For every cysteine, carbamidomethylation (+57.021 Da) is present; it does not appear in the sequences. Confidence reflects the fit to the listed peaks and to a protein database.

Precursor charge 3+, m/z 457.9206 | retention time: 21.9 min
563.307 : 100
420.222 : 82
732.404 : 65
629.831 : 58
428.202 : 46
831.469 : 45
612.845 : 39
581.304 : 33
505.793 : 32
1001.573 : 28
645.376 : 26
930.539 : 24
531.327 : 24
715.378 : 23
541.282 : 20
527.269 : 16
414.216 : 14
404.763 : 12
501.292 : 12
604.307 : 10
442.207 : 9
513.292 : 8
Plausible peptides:
1) IPCAVVSNLDRK (confidence 99%)
Calculated mass: 1370.7340 Da
Mass error: +4.3 ppm
Matched intensity: 67%
Backbone bonds with an ion: 8 of 11
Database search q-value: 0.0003
Neutral mass: 1370.740 Da
Peaks accounted for: 414.216: a4; 420.222: y11+++; 442.207: b4; 501.292: y9++; 527.269: internal PCAVV; 531.327: y4; 541.282: b5; 581.304: y10++; 604.307: b11-H2O++; 629.831: y11++; 645.376: y5; 715.378: y6-NH3; 732.404: y6; 831.469: y7; 930.539: y8; 1001.573: y9

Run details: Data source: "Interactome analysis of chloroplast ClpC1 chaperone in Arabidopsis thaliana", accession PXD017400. Biological source: Arabidopsis thaliana. Conditions of this sample: material: rosette leaf, StrepTactin affinity eluate. Digestion protease: trypsin. These spectra were measured on Q Exactive.